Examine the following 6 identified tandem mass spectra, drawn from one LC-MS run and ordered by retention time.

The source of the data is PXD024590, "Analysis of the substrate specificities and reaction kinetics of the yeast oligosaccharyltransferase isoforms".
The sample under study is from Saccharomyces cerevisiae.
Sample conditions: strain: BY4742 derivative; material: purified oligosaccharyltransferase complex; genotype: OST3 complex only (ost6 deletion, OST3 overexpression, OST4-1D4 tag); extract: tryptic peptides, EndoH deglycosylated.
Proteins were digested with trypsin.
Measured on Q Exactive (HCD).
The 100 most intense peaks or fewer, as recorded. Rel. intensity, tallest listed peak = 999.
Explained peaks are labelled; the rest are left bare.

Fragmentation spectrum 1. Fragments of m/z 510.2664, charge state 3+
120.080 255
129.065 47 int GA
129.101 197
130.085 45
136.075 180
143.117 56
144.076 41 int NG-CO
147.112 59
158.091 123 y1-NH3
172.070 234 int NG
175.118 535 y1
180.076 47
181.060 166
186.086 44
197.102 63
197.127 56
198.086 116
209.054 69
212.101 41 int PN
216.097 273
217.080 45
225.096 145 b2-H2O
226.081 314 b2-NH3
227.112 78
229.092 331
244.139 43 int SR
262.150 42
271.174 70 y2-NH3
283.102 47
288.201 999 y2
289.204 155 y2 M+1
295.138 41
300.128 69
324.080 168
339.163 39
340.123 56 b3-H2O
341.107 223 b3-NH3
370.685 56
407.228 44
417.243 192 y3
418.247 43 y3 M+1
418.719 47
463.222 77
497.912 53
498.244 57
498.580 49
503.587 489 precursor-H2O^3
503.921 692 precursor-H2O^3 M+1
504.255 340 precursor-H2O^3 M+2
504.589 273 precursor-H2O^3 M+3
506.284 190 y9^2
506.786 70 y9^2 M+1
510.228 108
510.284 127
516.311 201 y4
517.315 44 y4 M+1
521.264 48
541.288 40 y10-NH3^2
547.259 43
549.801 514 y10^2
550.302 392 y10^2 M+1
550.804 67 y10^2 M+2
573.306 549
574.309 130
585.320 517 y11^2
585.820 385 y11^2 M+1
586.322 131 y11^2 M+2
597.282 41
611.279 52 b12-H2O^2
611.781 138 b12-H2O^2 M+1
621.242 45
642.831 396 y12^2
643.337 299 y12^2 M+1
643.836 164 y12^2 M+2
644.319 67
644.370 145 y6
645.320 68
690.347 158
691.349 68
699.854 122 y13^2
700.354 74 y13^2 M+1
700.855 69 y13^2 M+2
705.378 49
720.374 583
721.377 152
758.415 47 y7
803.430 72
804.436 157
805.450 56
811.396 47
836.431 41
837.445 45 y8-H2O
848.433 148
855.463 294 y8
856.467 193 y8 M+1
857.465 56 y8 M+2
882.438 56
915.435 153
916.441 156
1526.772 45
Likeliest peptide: QNDASRPNGAVELR selected as M+2
Confidence: 0.90
Modified residues: none
Bonds covered: 12 of 13
Species: Saccharomyces cerevisiae
Order taken from the database: G9-A10

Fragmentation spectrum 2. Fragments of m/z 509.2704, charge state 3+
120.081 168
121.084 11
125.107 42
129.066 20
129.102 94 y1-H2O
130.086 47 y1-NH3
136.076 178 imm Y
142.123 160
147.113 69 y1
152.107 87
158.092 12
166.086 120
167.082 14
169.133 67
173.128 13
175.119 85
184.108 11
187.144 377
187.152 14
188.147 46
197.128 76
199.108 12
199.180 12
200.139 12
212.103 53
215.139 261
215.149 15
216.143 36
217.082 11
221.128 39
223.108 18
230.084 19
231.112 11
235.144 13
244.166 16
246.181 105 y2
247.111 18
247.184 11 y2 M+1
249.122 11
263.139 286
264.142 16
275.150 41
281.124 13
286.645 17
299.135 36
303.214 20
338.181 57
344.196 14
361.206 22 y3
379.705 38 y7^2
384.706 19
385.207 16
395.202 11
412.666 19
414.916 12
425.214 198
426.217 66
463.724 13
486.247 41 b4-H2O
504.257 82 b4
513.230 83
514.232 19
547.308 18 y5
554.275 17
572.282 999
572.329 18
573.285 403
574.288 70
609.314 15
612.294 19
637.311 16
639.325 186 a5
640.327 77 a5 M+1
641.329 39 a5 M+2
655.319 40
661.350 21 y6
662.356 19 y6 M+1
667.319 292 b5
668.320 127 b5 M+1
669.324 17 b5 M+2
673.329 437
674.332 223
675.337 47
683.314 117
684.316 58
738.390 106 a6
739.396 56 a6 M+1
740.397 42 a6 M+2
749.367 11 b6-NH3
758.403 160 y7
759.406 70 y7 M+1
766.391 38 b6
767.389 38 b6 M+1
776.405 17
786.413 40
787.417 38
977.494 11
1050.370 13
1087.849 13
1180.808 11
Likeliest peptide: RYPSYVPNSVDVK selected as M+2
Confidence: 0.99
Modified residues: none
Bonds covered: 8 of 12
Species: Saccharomyces cerevisiae
Order taken from the database: R1-S4, S9-V10

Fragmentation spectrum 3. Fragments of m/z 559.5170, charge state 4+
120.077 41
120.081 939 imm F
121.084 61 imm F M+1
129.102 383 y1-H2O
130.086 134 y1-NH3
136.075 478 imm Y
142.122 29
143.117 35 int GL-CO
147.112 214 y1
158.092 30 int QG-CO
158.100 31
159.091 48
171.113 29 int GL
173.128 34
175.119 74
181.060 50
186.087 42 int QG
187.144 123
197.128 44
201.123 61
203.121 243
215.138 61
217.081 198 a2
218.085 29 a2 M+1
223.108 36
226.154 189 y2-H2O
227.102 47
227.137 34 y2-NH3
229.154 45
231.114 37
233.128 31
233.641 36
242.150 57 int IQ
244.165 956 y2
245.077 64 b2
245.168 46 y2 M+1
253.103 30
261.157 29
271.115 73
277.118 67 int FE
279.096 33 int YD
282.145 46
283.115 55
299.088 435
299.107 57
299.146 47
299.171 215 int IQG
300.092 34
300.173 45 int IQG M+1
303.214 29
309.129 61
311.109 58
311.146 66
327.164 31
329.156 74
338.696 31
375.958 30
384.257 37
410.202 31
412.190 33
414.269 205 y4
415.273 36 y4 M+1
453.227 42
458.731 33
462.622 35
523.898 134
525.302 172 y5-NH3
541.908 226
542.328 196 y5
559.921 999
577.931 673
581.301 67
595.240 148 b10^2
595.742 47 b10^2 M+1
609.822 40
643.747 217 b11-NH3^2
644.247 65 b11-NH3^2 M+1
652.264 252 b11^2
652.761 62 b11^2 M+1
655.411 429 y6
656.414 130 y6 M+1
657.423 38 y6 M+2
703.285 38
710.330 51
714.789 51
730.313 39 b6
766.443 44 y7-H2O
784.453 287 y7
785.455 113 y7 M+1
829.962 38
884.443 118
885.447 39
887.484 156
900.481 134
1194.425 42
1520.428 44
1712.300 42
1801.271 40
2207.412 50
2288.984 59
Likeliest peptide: DEGKHYDTENNFEIQGLPK selected as M+1
Confidence: 0.99
Modified residues: none
Bonds covered: 10 of 18
Species: Saccharomyces cerevisiae
Order taken from the database: D1-E2, G3-Y6, D7-N10, G16-L17

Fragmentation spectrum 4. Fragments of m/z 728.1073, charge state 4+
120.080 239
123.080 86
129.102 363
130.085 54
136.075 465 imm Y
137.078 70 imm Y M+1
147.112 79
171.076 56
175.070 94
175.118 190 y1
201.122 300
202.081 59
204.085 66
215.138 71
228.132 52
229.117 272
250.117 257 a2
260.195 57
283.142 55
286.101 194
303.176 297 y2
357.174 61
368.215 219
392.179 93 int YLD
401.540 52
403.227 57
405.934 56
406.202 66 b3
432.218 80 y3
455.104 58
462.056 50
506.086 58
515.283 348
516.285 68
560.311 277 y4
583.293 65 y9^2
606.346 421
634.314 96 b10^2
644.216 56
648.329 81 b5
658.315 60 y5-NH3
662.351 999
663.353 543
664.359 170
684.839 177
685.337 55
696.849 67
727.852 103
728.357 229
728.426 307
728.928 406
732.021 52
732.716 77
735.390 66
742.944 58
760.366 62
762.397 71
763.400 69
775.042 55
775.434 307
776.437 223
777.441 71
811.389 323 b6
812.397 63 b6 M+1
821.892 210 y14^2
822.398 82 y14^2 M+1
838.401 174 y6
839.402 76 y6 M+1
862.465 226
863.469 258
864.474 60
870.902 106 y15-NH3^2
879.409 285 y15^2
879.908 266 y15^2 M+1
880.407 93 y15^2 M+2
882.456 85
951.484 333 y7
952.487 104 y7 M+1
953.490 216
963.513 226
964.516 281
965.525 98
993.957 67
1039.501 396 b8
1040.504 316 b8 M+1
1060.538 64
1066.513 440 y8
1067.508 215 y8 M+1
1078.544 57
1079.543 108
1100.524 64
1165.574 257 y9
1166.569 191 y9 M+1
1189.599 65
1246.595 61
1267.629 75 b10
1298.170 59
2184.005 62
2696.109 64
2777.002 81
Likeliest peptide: NYKLEYLDIN[Deamidated]STSTTVDLYDKEQR
Confidence: 0.90
Modified residues: deamidation on N10
Bonds covered: 14 of 23
Species: Saccharomyces cerevisiae
Order taken from the database: N1-K3, L4-E5, L7-D8, S11-T15, Y19-D20

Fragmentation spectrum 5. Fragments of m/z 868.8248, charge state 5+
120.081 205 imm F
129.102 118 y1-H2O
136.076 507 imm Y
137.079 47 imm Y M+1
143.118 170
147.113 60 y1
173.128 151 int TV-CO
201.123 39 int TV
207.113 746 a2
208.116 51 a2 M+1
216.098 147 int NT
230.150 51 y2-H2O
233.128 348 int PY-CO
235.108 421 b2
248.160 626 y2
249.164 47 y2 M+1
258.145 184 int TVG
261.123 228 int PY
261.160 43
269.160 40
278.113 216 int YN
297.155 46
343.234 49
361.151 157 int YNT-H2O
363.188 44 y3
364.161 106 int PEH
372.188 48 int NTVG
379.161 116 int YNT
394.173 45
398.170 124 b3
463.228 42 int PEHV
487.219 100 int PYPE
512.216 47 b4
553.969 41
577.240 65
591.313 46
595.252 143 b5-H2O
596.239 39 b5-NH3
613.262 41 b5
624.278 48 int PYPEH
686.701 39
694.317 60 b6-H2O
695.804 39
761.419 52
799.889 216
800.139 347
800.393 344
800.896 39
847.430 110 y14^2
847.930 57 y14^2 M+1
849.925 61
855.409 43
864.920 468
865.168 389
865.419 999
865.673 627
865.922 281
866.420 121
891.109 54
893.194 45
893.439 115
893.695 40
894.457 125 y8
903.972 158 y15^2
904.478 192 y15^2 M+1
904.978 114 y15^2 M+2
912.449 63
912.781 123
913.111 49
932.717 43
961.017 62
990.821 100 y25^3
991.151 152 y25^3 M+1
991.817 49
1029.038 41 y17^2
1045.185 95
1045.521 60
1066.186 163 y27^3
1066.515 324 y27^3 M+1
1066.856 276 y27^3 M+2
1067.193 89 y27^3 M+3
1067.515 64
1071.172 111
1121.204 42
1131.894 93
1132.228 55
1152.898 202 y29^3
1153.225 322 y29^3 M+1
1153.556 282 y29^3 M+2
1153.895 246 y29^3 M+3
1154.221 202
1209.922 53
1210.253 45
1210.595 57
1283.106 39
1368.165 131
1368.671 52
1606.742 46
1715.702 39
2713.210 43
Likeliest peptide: SFYNTVGIPYPEHVGM[Oxidation]SEEQHLLWETNRLPLSAYDTK selected as M+2
Confidence: 0.85
Lower-ranked matches: other, probability 0.15
Modified residues: oxidation on M16
Bonds covered: 14 of 36
Species: Saccharomyces cerevisiae
Order taken from the database: S1-F2, V6-I8, P9-Y10, P11-E12, H13-Q20, H21-L22, W24-L29, P30-Y34

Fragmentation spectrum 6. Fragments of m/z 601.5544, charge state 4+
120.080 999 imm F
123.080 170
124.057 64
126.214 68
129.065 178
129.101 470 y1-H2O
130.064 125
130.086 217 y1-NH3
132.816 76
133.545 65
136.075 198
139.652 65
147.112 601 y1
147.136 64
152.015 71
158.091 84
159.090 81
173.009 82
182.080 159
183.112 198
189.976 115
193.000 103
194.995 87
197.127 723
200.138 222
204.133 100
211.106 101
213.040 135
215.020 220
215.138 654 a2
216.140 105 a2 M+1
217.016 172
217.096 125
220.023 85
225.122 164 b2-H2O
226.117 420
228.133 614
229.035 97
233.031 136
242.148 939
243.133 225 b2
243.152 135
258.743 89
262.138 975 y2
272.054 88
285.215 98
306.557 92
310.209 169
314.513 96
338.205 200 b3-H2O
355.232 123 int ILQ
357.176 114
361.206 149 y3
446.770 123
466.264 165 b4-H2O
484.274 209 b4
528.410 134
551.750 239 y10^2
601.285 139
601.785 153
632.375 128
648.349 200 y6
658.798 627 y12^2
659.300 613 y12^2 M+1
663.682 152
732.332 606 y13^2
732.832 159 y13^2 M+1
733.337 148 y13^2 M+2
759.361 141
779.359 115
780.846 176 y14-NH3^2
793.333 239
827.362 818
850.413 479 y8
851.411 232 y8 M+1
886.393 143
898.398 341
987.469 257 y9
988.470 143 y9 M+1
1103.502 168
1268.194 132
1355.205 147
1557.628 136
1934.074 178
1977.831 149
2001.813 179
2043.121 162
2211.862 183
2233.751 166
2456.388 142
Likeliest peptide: EILQLNLNFDVDHSDSSLVDK selected as M+2
Confidence: 0.98
Modified residues: none
Bonds covered: 11 of 20
Species: Saccharomyces cerevisiae
Order taken from the database: E1-I2, L3-Q4, L5-N8, D10-V11, S14-D15, S16-L18